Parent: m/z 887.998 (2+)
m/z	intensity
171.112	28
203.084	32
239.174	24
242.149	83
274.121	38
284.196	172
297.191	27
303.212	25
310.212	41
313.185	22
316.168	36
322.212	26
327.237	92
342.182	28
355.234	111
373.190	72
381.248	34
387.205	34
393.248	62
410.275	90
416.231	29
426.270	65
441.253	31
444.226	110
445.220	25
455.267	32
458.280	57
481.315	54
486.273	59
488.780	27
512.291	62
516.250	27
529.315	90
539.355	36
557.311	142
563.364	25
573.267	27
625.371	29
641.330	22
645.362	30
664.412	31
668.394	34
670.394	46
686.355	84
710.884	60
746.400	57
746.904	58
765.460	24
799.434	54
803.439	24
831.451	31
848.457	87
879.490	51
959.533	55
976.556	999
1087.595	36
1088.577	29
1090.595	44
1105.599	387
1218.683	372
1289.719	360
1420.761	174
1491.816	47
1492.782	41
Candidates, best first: {"LGLAMALEPNTTFLRK": "99%"}
PTMs: none
Molecular formula: C80H135N21O22S
Calculated mass: 1773.9811 Da
Protein: Fanconi anemia group E protein (FANCE, Q9HB96)
Taxon: Homo sapiens
Order not shown by the fragments: P9-N10, F13-L14, R15-K16
Assignments: y8 (976.556), y9 (1105.599), y10 (1218.683), y11 (1289.719), y12 (1420.761), b3 (284.196), b6 (557.311), b4 (355.234), a4 (327.237), a6 (529.315), int(GLA) (242.149), int(GLAM) (373.190), y12(2+) (710.884), b5 (486.273), y13(2+) iso1 (746.904), a5 (458.280), y13(2+) (746.400), y8-NH3 (959.533), b8 (799.434), b7 (670.394), int(AMA) (274.121), int(LAM) (316.168), y9-H2O (1087.595), int(LAMA) (387.205), int(AM) (203.084), y5 (664.412), y15(2+) (831.451), y11(2+) (645.362), y9-NH3 (1088.577), b2 (171.112), y8(2+) (488.780), y4 (563.364), y2 (303.212), y6 (765.460)

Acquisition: The sample derives from Homo sapiens. Protein cleavage by trypsin. The fragments were produced by HCD.